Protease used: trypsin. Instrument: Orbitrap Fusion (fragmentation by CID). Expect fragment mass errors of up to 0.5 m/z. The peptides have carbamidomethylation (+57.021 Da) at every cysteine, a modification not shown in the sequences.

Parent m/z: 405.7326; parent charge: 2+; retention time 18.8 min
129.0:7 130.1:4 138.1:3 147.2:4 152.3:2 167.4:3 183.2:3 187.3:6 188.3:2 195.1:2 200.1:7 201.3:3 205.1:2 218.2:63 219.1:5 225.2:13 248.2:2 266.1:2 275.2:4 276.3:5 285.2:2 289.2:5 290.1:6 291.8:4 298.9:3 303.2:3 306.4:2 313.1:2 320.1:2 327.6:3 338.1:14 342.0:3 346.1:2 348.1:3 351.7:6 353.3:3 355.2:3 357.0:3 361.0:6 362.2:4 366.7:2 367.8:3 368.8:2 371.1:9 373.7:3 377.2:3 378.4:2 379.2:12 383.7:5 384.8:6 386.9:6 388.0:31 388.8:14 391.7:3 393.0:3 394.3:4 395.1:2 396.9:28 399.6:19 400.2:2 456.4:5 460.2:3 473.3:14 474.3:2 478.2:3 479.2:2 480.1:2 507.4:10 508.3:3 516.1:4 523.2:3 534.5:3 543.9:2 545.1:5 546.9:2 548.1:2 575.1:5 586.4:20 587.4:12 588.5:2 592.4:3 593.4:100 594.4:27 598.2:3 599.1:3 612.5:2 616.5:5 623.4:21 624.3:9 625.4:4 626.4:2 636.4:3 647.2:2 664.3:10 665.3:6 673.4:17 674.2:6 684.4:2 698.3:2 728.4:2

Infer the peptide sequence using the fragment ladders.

The precursor ion (m/z 405.7326, charge 2+) has a neutral mass of 809.451 Da.

y ions: C-terminus first, starting mass water plus a proton (19.018):
y1 147.2: +128.2 = K/Q
y2 218.2: +71.0 = A
y 616.5: +398.3 = a gap, left open
y 673.4: +56.9 = G
Difference between MH+ and the last y ion: 137.1 = H

b ladder, read from the N-terminal end, beginning with a proton (1.007):
b 266.1: +265.1 = possibly H + K/Q
b 379.2: +113.1 = L/I
b 478.2: +99.0 = V
b 593.4: +115.2 = D
b 664.3: +70.9 = A
Last b ion to MH+ minus water: 128.1 = K/Q

Joining the ladders at b 266.1 and y 616.5: 71.1 = A

The spectrum matches HGALVDAK, whose calculated mass is 809.440 Da. The steps do not tell L from I or K from Q, so the letters chosen there are not shown by the ladders.

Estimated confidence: 0.99
Ions assigned: 147.2 y1 | 218.2 y2 | 266.1 b3 | 379.2 b4 | 396.9 precursor-H2O++ | 478.2 b5 | 593.4 b6 | 594.4 b6 13C | 616.5 y6 | 664.3 b7 | 665.3 b7 13C | 673.4 y7 | 674.2 y7 13C